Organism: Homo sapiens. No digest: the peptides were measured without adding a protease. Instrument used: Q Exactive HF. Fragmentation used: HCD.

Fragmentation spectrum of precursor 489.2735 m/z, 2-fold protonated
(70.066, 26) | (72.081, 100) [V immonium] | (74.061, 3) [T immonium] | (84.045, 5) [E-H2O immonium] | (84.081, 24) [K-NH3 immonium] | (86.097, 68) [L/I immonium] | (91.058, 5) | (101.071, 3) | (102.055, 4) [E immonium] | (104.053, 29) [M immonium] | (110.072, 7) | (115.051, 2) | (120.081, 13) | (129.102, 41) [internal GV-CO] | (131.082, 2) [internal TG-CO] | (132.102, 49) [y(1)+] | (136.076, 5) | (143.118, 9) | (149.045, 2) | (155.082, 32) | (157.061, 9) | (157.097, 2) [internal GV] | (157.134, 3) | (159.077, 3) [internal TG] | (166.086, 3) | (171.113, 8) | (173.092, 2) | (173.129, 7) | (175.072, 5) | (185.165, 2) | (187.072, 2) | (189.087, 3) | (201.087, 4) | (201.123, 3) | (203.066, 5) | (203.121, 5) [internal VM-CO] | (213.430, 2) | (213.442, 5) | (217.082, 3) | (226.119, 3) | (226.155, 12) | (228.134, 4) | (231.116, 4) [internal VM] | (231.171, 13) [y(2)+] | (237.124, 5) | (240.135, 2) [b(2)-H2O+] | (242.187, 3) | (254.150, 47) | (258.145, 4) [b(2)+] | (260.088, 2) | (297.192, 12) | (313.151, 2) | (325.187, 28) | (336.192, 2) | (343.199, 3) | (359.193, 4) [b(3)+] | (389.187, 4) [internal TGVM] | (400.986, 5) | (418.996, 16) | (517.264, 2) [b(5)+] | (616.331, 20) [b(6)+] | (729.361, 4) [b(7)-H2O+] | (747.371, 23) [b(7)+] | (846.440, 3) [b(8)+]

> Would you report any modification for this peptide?
No, none.

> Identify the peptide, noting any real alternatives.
{"KETTGVMVL": "99%"}

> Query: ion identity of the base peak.
m/z 72.081, ion V immonium, the immonium ion of valine.

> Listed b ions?
b2, b3, b5, b6, b7 and b8.

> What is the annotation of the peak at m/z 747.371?
mz=747.371; ion=b(7)+; description=the first 7 residues (KETTGVM), charge 1+

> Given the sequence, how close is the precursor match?
A theoretical m/z of 489.2704 puts the error at +6.3 ppm.